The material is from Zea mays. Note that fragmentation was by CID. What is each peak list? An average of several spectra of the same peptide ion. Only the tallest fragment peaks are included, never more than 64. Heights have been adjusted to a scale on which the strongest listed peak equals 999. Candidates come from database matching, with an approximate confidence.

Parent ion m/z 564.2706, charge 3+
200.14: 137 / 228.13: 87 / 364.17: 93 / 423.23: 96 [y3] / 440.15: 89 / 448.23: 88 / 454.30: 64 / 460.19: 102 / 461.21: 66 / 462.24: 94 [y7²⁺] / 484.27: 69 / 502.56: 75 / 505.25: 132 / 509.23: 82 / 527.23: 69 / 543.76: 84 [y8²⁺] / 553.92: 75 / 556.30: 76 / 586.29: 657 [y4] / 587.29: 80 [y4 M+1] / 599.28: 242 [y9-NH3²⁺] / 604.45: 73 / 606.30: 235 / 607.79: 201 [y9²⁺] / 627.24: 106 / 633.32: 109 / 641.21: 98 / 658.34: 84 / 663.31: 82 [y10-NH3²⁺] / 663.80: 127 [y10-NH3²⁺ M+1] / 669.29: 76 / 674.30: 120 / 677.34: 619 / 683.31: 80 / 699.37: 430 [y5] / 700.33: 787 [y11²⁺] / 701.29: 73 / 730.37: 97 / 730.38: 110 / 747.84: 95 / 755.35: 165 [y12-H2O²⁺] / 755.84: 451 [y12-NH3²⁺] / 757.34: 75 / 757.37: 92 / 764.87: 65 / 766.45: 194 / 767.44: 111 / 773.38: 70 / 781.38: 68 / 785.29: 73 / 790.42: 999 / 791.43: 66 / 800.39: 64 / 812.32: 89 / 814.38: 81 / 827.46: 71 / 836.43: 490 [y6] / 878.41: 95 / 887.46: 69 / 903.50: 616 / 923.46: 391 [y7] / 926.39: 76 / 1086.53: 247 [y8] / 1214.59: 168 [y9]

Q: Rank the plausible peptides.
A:
- YQGQQYSHIYFTR [99%]

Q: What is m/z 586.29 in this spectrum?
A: Peak m/z 586.29 -> y4: the last 4 residues (YFTR), charge 1+.

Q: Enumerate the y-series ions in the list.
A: y3, y4, y5, y6, y7, y8, y9 and y11.